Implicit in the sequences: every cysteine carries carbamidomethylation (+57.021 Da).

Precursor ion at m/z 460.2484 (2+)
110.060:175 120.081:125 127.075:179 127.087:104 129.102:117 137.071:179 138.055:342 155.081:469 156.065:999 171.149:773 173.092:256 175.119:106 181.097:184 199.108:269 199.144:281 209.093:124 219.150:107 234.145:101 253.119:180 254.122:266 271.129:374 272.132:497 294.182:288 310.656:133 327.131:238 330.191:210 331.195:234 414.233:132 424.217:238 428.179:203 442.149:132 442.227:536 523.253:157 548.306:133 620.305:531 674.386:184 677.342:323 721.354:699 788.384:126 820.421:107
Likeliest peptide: VVTPNDFK
Certainty: near certain, 99%
Other contenders: nothing close
Elemental formula: C42H66N10O13 | Theoretical neutral mass: 918.4811 Da | Bonds covered: 5 of 7 | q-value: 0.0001 | Protein: Cytochrome c oxidase subunit 2 (ctaC, P9WP69) | Species: Mycobacterium tuberculosis | Precursor neutral mass: 918.482 Da
Peak assignments:
m/z 120.081: immonium F
m/z 129.102: y1-H2O
m/z 171.149: a2
m/z 199.144: b2
m/z 294.182: y2
m/z 310.656: y5++
m/z 327.131: internal PND
m/z 428.179: internal TPND
m/z 523.253: y4
m/z 620.305: y5
m/z 721.354: y6
m/z 820.421: y7

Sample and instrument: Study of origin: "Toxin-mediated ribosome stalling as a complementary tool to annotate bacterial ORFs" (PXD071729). Sampled organism(s): Mycobacterium tuberculosis H37Rv. Digestion was done with trypsin. Run on Orbitrap Eclipse.